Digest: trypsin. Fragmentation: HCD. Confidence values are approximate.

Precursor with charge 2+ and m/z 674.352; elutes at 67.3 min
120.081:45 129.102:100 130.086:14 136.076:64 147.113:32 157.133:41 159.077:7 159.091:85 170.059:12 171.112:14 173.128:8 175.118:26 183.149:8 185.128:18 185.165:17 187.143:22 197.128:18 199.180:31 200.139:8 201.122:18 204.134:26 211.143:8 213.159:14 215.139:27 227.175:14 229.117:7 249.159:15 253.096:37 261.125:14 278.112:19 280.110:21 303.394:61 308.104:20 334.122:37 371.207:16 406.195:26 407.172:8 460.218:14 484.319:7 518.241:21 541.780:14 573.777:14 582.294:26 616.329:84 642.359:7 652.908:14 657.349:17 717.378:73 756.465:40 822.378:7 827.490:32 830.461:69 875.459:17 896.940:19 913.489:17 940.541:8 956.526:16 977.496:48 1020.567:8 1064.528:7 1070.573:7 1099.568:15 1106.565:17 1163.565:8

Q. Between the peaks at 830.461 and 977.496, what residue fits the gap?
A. A gap of 147.035 fits methionine (M) with oxidation, residue mass 147.035.

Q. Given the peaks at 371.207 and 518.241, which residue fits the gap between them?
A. Gap: 147.034 | Match: methionine (M) with oxidation | Residue mass: 147.035

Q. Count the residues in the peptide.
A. Number of residues: 12.

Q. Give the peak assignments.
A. y_1-H2O+ (129.102); y_1-NH3+ (130.086); y_1+ (147.113); a_2+ (157.133); Imm-W (159.091); b_2+ (185.128); y_2+ (204.134); b_3+ (371.207); y_4+ (406.195); b_4+ (518.241); y_10-NH3++ (573.777); y_10++ (582.294); y_6+ (616.329); y_7+ (717.378); y_8+ (830.461); y_9+ (977.496); y_10+ (1163.565)

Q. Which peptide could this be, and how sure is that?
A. AIWM(ox)ITPLSDGK
Confidence in the match: firm

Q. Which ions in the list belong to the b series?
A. b2, b3 and b4.